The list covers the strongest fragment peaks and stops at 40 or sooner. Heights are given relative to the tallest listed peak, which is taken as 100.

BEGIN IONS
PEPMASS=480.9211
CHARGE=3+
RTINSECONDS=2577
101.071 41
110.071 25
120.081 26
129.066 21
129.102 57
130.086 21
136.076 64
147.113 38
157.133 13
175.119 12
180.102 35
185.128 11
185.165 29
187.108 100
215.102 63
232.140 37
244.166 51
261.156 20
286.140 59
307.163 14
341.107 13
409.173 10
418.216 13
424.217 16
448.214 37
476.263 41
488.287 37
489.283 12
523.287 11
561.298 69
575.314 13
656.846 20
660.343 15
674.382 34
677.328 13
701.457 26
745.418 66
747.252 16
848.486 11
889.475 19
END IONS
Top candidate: GAYDRIEIVYNK (very high)
Modifications: none
Molecular formula: C65H101N17O20
Mass error: +0.4 ppm
Intensity explained: 26%
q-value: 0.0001
Neutral mass: 1439.741 Da
Residues whose order the peaks leave open: G1-A2, D4-I8
Matched peaks: 101.071 a2 | 129.066 b2 | 129.102 y1-H2O | 130.086 y1-NH3 | 136.076 imm. Y | 147.113 y1 | 261.156 y2 | 424.217 y3 | 523.287 y4 | 575.314 y9++ | 656.846 y10++

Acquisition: The biological material was derived from Maribacter sp. MAR_2009_72. Sample conditions: strain: MAR_2009_72 (DSM 29384); material: cells; medium: HaHa_100V with 0.3 g/L casamino acids; treatment: galactose; dose: 2 g/L; time: harvest at OD600 0.25. The sample was digested using trypsin. Fragmentation: HCD; instrument: Q Exactive HF.